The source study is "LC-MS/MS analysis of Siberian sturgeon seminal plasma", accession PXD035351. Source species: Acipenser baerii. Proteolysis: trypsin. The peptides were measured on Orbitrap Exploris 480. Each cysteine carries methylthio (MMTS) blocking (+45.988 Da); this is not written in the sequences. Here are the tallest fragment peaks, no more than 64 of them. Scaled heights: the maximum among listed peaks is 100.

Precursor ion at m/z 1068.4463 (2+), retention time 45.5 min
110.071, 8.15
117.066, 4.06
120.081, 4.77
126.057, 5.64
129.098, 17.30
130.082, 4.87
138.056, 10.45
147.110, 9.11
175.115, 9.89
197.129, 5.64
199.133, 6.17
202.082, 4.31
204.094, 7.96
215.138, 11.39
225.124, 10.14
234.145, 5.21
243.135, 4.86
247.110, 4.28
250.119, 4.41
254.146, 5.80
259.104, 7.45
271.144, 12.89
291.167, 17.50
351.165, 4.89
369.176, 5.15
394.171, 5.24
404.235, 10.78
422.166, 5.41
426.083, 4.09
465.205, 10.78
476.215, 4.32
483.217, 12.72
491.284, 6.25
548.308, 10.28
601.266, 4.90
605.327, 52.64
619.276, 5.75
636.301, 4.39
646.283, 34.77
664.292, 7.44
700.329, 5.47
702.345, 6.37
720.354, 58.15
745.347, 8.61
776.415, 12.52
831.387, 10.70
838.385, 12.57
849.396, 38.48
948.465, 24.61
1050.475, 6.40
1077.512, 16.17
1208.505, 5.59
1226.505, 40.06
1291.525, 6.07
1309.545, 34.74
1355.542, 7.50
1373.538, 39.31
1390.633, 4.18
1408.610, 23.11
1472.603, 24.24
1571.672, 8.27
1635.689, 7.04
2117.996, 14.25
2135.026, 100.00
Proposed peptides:
1. ELGSNYVM[Oxidation]CEVEN[Deamidated]GGSLGSK | firm
PTMs: oxidation on M8 and deamidation on N13 | Molecular formula: C86H138N22O35S3 | Calculated mass: 2134.8857 Da | Precursor mass error: -3.6 ppm | Explained intensity: 64% | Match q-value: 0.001 | Order not shown by the fragments: E1-L2, G3-N5, S16-L17
Marked peaks:
110.071, 8.15 n/a
117.066, 4.06 n/a
120.081, 4.77 n/a
126.057, 5.64 n/a
129.098, 17.30 n/a
130.082, 4.87 n/a
138.056, 10.45 n/a
147.110, 9.11 y_1
175.115, 9.89 n/a
197.129, 5.64 n/a
199.133, 6.17 n/a
202.082, 4.31 internal SN
204.094, 7.96 n/a
215.138, 11.39 a_2
225.124, 10.14 b_2-H2O
234.145, 5.21 y_2
243.135, 4.86 b_2
247.110, 4.28 internal VM[Oxidation]
250.119, 4.41 n/a
254.146, 5.80 n/a
259.104, 7.45 internal GSN
271.144, 12.89 n/a
291.167, 17.50 y_3
351.165, 4.89 n/a
369.176, 5.15 b_4-H2O
394.171, 5.24 n/a
404.235, 10.78 n/a
422.166, 5.41 internal GSNY
426.083, 4.09 internal M[Oxidation]CE
465.205, 10.78 n/a
476.215, 4.32 n/a
483.217, 12.72 b_5-H2O
491.284, 6.25 y_5
548.308, 10.28 y_6
601.266, 4.90 n/a
605.327, 52.64 y_7
619.276, 5.75 n/a
636.301, 4.39 a_6
646.283, 34.77 b_6-H2O
664.292, 7.44 b_6
700.329, 5.47 n/a
702.345, 6.37 y_8-H2O
720.354, 58.15 y_8
745.347, 8.61 b_7-H2O
776.415, 12.52 n/a
831.387, 10.70 y_9-H2O
838.385, 12.57 n/a
849.396, 38.48 y_9
948.465, 24.61 y_10
1050.475, 6.40 n/a
1077.512, 16.17 y_11
1208.505, 5.59 y_12-H2O
1226.505, 40.06 y_12
1291.525, 6.07 n/a
1309.545, 34.74 y_13-CH4SO
1355.542, 7.50 y_13-H2O
1373.538, 39.31 y_13
1390.633, 4.18 n/a
1408.610, 23.11 y_14-CH4SO
1472.603, 24.24 y_14
1571.672, 8.27 y_15-CH4SO
1635.689, 7.04 y_15
2117.996, 14.25 n/a
2135.026, 100.00 n/a